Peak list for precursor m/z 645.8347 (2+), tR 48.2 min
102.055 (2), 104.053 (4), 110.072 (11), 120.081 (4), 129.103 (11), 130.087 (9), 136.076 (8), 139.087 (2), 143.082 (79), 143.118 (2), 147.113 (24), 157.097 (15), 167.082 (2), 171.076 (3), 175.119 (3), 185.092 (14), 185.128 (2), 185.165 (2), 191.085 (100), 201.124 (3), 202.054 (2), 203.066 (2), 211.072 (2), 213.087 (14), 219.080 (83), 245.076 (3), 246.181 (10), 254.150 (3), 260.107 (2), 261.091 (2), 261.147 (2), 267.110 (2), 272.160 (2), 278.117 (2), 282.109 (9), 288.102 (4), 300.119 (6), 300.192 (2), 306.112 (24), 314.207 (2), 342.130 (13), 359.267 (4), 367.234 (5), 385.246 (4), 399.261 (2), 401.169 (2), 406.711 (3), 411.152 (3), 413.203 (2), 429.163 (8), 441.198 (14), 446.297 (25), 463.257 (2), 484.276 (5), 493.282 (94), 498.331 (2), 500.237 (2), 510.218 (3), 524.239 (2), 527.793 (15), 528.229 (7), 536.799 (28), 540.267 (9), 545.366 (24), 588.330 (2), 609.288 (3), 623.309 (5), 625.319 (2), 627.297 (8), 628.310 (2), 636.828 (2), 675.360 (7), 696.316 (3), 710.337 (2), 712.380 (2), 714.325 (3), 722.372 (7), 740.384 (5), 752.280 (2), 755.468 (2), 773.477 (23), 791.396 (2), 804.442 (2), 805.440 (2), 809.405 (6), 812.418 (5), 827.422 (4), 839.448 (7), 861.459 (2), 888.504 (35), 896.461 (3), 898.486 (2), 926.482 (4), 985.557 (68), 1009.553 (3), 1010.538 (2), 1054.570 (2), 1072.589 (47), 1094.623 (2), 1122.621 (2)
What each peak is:
147.113 → y1 +K
246.181 → y2 +V
359.267 → y3 +L
446.297 → y4 +S
545.366 → y5 +V
773.477 → y7 +EV
888.504 → y8 +D
985.557 → y9 +P
493.282 → y9++
1072.589 → y10 +S
536.799 → y10++
219.080 → b2 +SM
306.112 → b3 +S
129.103 → y1-H2O
130.087 → y1-NH3
314.207 → y6-NH3++
755.468 → y7-H2O
484.276 → y9-H2O++
1054.570 → y10-H2O
527.793 → y10-H2O++
288.102 → b3-H2O
191.085 → a2
278.117 → a3
636.828 → precursor-H2O++
157.097 → internal-SP-CO
167.082 → internal-SP-H2O
185.092 → internal-SP
201.124 → internal-SL
213.087 → internal-PD
245.076 → internal-DE
282.109 → internal-SPD-H2O
300.119 → internal-SPD
300.192 → internal-VSL
342.130 → internal-PDE
399.261 → internal-VVSL
429.163 → internal-SPDE
441.198 → internal-PDEV
540.267 → internal-PDEVV
627.297 → internal-PDEVVS
102.055 → imm. E
104.053 → imm. M
628.310 → internal-PDEVVS iso1
Proposed peptides:
1. SMSPDEVVSLVK [firm, 99%]
Molecular formula: C55H95N13O20S; Monoisotopic mass: 1289.6537 Da; Precursor error: +0.9 ppm; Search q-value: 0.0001; Order not shown by the fragments: S1-M2, E6-V7

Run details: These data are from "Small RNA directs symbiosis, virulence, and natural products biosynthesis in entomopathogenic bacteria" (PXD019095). Taxon: Photorhabdus laumondii. Digestion of the proteins employed trypsin. Spectra were acquired on Q Exactive.